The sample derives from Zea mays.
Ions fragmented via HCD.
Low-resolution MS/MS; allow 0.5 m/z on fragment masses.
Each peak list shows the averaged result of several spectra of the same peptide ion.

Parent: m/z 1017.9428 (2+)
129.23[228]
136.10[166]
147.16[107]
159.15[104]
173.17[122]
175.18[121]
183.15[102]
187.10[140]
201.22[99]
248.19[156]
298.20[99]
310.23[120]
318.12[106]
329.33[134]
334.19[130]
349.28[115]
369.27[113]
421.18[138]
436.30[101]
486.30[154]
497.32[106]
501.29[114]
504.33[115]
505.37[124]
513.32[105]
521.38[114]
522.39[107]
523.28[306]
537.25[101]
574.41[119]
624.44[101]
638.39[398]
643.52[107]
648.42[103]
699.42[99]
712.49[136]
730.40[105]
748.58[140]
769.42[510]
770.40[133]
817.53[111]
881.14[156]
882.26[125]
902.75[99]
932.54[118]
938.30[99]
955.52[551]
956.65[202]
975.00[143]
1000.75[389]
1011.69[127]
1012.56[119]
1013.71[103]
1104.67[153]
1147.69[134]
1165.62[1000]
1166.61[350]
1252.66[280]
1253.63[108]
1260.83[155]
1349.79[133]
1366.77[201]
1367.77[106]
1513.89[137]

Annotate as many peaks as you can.
147.16 y1 +K, 248.19 y2 +T, 349.28 y3 +T, 436.30 y4 +S, 523.28 y5 +S, 638.39 y6 +D, 769.42 y7 +M, 955.52 y8 +W, 1165.62 y10 +PL, 1252.66 y11 +S, 1366.77 y12 +N, 187.10 b2 +DA, 334.19 b3 +F, 421.18 b4 +S, 129.23 y1-H2O, 505.37 y5-H2O, 504.33 b5-H2O, 770.40 y7 isotope, 956.65 y8 isotope, 1166.61 y10 isotope, 1253.63 y11 isotope, 1367.77 y12 isotope

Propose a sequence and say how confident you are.
* DAFSTM(ox)NSPLWMDSSTTK, very high, 99%

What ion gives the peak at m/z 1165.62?
It is y10 at m/z 1165.62: the last 10 residues (PLWMDSSTTK), charge 1+.

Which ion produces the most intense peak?
The ion at m/z 1165.62 is y10, corresponding to the last 10 residues (PLWMDSSTTK), charge 1+.